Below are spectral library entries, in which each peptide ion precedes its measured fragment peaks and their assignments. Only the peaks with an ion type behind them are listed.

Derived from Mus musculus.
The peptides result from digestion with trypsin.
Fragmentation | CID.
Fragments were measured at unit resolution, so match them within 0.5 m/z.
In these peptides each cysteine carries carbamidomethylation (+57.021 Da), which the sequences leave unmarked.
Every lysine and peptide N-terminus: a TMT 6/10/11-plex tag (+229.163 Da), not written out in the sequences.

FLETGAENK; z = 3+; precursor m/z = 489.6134
245.76 90 y2^2 or b2^2
310.26 213 y3^2 or b3^2
345.81 120 y4^2
374.24 114 y5^2
380.13 123 b5-H2O^2
389.13 149 b5^2
424.82 999 y6^2 or b6^2
483.68 895 precursor-H2O^3
546.25 192 b8^2
602.23 123 y3-NH3 or b3-NH3
619.23 402 y3 or b3
702.26 36 b4-H2O
720.22 137 b4
721.30 36 b4 isotope
777.22 302 b5
778.23 105 b5 isotope
848.27 399 y6 or b6
Chance of being right: 0.99

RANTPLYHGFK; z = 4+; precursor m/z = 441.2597
359.27 102 y1-NH3 or y4^2
376.27 154 y1
385.64 98 b5^2
394.91 392 b8^3
413.97 357 b9^3
436.79 87 precursor-H2O^4
453.59 80 y10-H2O^3
523.40 999 y2 or b7^2
545.76 57 y7^2
580.23 420 y3
581.23 65 y3 isotope
620.39 26 b9^2
Chance of being right: 0.99

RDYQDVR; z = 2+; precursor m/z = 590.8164
175.20 21 y1
257.12 21 y2-NH3
274.19 582 y2
501.24 52 b2
581.97 244 precursor-H2O^2
680.24 42 y5
681.16 11 y5 isotope
907.52 999 b5
1006.38 29 b6
Chance of being right: 0.95

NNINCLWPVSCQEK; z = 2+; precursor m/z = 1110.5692
376.12 33 y1
458.18 40 b2
505.16 20 y2
543.13 27 a3
571.15 49 b3
633.13 24 y3
685.09 57 b4
793.20 38 y4
817.17 27 a5
845.24 110 b5
880.18 174 y5
881.20 19 y5 isotope
930.25 58 a6
941.24 12 b6-NH3
958.22 262 b6
959.24 43 b6 isotope
979.26 24 y6
1059.27 23 y7-NH3
1076.51 999 y7
1116.51 106 a7
1127.32 37 b7-NH3
1144.54 618 b7
1262.40 216 y8
1263.40 58 y8 isotope
1340.46 112 b9
1341.44 22 b9 isotope
1375.44 53 y9
1376.44 21 y9 isotope
1427.41 30 b10
1535.83 86 y10
1649.50 125 y11
1650.52 28 y11 isotope
1715.53 18 b12
1844.49 50 b13
1845.56 30 b13 isotope
1876.53 24 y13
1877.47 12 y13 isotope
Chance of being right: 0.99

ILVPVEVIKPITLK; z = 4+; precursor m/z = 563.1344
400.97 716 y5^2
471.27 51 y2-H2O
489.23 63 y2
490.40 347 b7^2
500.41 95 y9^3
546.97 309 b8^2
590.29 105 y3
591.22 30 y3 isotope
636.08 282 y7^2
725.66 999 b9^2
749.97 97 y9^2
751.24 59 b5
800.31 627 y5
801.37 261 y5 isotope
880.40 64 b6
881.49 45 b6 isotope
Chance of being right: 0.99

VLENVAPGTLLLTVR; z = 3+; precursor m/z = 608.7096
274.22 63 y2
375.26 195 y3
392.82 597 b5^2
485.34 999 y9^2
488.18 152 y4
520.81 145 y10^2
543.31 56 a3
546.83 112 b9-H2O^2
555.98 93 b9^2
601.37 195 y5
668.92 282 b11^2
685.18 201 b4
714.35 43 y6
725.42 361 b12^2
776.29 137 b13^2
784.27 148 b5
816.38 102 b14-H2O^2
855.38 574 b6
856.42 66 b6 isotope
969.67 729 y9
Chance of being right: 0.99